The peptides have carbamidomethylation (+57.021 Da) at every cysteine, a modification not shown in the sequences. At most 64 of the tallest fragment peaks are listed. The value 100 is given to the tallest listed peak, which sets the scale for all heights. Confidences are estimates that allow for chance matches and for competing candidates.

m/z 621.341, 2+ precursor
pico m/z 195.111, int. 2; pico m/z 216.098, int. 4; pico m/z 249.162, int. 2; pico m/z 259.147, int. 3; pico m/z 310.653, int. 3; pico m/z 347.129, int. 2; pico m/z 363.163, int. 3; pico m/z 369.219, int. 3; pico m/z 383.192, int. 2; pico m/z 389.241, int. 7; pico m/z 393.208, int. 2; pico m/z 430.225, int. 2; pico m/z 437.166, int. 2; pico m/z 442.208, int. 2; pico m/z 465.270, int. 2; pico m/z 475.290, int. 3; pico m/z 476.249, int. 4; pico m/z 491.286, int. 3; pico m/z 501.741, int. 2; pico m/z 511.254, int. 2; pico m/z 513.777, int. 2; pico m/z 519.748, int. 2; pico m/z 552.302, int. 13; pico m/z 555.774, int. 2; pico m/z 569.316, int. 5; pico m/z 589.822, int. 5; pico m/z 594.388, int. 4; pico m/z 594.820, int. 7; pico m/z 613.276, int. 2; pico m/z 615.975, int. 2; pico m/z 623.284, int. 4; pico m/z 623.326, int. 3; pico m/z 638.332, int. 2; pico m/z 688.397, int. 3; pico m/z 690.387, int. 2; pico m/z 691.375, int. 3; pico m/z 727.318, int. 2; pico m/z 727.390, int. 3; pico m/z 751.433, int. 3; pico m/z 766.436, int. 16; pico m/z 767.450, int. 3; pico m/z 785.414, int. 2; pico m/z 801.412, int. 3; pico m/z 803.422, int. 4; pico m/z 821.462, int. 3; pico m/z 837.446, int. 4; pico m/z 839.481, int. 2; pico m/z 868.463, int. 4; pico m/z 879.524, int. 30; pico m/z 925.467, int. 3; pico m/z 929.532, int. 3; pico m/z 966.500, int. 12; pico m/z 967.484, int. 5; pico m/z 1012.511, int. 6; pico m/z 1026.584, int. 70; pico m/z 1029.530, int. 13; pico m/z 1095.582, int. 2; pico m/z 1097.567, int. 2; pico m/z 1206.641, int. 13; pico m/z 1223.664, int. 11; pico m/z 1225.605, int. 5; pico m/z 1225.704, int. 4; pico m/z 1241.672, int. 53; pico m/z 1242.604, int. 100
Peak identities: y3 +IEK = 389.241, y4 +Y = 552.302, y5 +K(+86.04) = 766.436, y6 +L = 879.524, y7 +F = 1026.584, b2 +SQ = 216.098, b3 +F = 363.163, b4 +L = 476.249, b5 +K(+86.04) = 690.387, b8 +YIE = 1095.582, y8-NH3^2 = 569.316, precursor = 1241.672, int FLK(+86.04) = 475.290, int LK(+86.04)Y = 491.286
Assignment: SQFLK(+86.04)YIEK (90%)
Modified residues: hydroxyisobutyrylation on K5
Matched intensity: 43%
Protein match: DNA replication licensing factor MCM2 (Mcm2, P97310)
Location: 530-538
Order taken from the database: S1-Q2, I7-E8

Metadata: Species of origin: Mus musculus. Experimental condition: material: kidney. Protease: trypsin. The experiment used timsTOF Pro as its mass spectrometer. The peak lists were processed by MaxQuant, which moves fragments of known charge to their 1+ m/z.